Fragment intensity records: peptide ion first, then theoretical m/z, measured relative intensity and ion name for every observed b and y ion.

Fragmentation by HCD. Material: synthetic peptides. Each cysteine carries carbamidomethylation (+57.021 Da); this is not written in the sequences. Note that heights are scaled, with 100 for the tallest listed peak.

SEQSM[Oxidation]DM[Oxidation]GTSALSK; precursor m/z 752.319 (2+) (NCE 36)
147.113=26 = y1|217.082=47 = b2|
234.145=100 = y2|345.140=20 = b3|
347.229=37 = y3|418.266=22 = y4|
432.173=10 = b4|505.298=32 = y5|
536.736=2 = y10(2+)|579.208=3 = b5|
580.252=2 = y11(2+)|606.346=14 = y6|
663.367=66 = y7|694.235=2 = b6|
810.403=23 = y8|925.430=37 = y9|
1072.465=10 = y10|1159.497=20 = y11|
1270.493=2 = b12

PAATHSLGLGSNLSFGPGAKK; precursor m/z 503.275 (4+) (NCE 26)
147.113=8 = y1|169.097=9 = b2|
239.624=13 = b5(2+)|240.134=5 = b3|
250.663=13 = y5(2+)|275.208=5 = y2|
279.174=15 = y6(2+)|283.140=28 = b6(2+)|
339.682=11 = b7(2+)|341.182=2 = b4|
346.245=1 = y3|352.708=25 = y7(2+)|
368.193=8 = b8(2+)|396.224=20 = y8(2+)|
403.266=4 = y4|424.735=9 = b9(2+)|
452.766=7 = y9(2+)|453.246=13 = b10(2+)|
478.241=9 = b5|482.609=1 = y15(3+)|
496.762=19 = b11(2+)|500.319=32 = y5|
509.788=2 = y10(2+)|553.304=4 = y11(2+)|
553.783=100 = b12(2+)|557.341=54 = y6|
565.273=3 = b6|581.814=14 = y12(2+)|
590.988=2 = y18(3+)|610.325=22 = b13(2+)|
614.667=13 = y19(3+)|621.995=2 = b20(3+)|
638.346=24 = y20(3+)|638.356=24 = y13(2+)|
653.841=10 = b14(2+)|666.867=32 = y14(2+)|
678.357=3 = b7|704.409=47 = y7|
723.409=9 = y15(2+)|735.378=2 = b8|
755.886=1 = b16(2+)|766.925=7 = y16(2+)|
791.441=38 = y8|848.462=3 = b9|
904.525=2 = y9|905.484=2 = b10|
992.516=3 = b11|1106.559=4 = b12

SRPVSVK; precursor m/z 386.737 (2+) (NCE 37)
147.113=68 = y1|244.140=37 = b2|
246.181=19 = y2|264.150=3 = b5(2+)|
265.171=1 = y5(2+)|333.213=7 = y3|
341.193=5 = b3|343.221=1 = y6(2+)|
440.262=36 = b4|527.294=100 = b5|
529.334=6 = y5|626.362=12 = b6

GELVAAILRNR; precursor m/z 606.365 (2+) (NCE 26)
175.119=21 = y1|187.071=9 = b2|
289.162=6 = y2|300.155=46 = b3|
399.224=18 = b4|407.256=8 = y7(2+)|
456.791=10 = y8(2+)|470.261=9 = b5|
513.333=100 = y9(2+)|541.298=24 = b6|
558.347=9 = y4|671.431=9 = y5|
742.468=11 = y6|813.505=23 = y7|
912.574=4 = y8|923.567=10 = b9|
1037.610=16 = b10

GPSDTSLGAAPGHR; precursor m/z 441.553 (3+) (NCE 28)
155.081=13 = b2|156.593=1 = y2(2+)|
175.119=6 = y1|233.630=56 = y4(2+)|
242.114=3 = b3|269.148=11 = y5(2+)|
304.667=2 = y6(2+)|312.178=2 = y2|
333.178=4 = y7(2+)|357.140=4 = b4|
369.199=11 = y3|389.720=2 = y8(2+)|
433.236=3 = y9(2+)|458.188=2 = b5|
466.252=100 = y4|483.759=4 = y10(2+)|
537.289=18 = y5|541.273=4 = y11(2+)|
545.220=5 = b6|584.789=13 = y12(2+)|
608.326=7 = y6|658.304=2 = b7|
665.348=25 = y7|715.326=11 = b8|
778.432=3 = y8|786.363=9 = b9|
865.464=2 = y9

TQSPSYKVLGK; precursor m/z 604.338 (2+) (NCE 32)
147.113=30 = y1|204.134=27 = y2|
230.114=100 = b2|317.146=34 = b3|
317.218=11 = y3|416.287=11 = y4|
446.269=13 = y8(2+)|489.785=20 = y9(2+)|
544.382=7 = y5|707.445=9 = y6|
794.477=11 = y7|891.530=81 = y8|
978.562=94 = y9|1061.563=6 = b10

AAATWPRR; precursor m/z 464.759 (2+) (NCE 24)
143.081=59 = b2|175.119=100 = y1|
214.119=32 = b3|307.680=30 = y4(2+)|
315.166=48 = b4|358.204=48 = y5(2+)|
393.722=79 = y6(2+)|428.273=69 = y3|
429.241=31 = y7(2+)|614.352=31 = y4|
715.400=44 = y5|754.399=93 = b7|
786.437=14 = y6

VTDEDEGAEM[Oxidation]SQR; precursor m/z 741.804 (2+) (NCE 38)
175.119=44 = y1|201.123=51 = b2|
303.178=16 = y2|316.150=23 = b3|
390.210=42 = y3|445.193=10 = b4|
537.245=39 = y4|560.220=6 = b5|
666.288=37 = y5|737.325=25 = y6|
794.346=100 = y7|923.389=48 = y8|
1038.416=44 = y9|1167.458=17 = y10|
1282.485=29 = y11|1383.533=8 = y12

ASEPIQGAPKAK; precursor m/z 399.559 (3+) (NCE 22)
147.113=1 = y1|159.076=14 = b2|
218.150=2 = y2|222.152=1 = y4(2+)|
257.671=1 = y5(2+)|286.182=5 = y6(2+)|
288.119=2 = b3|346.245=1 = y3|
350.211=6 = y7(2+)|385.172=1 = b4|
406.753=5 = y8(2+)|443.298=10 = y4|
455.279=100 = y9(2+)|498.256=2 = b5|
514.335=1 = y5|519.801=17 = y10(2+)|
525.783=1 = b11(2+)|563.317=18 = y11(2+)|
571.356=14 = y6|626.314=1 = b6|
699.415=9 = y7|812.499=1 = y8|
909.552=1 = y9

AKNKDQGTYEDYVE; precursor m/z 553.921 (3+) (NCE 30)
148.060=100 = y1|200.139=6 = b2|
247.129=19 = y2|314.182=2 = b3|
422.220=1 = b8(2+)|442.277=2 = b4|
503.751=4 = b9(2+)|557.304=4 = b5|
568.273=7 = b10(2+)|625.786=83 = b11(2+)|
707.318=31 = b12(2+)|742.384=2 = b7|
756.852=6 = b13(2+)|843.432=4 = b8|
1006.495=2 = b9|1135.538=2 = b10|
1250.565=8 = b11|1413.628=1 = b12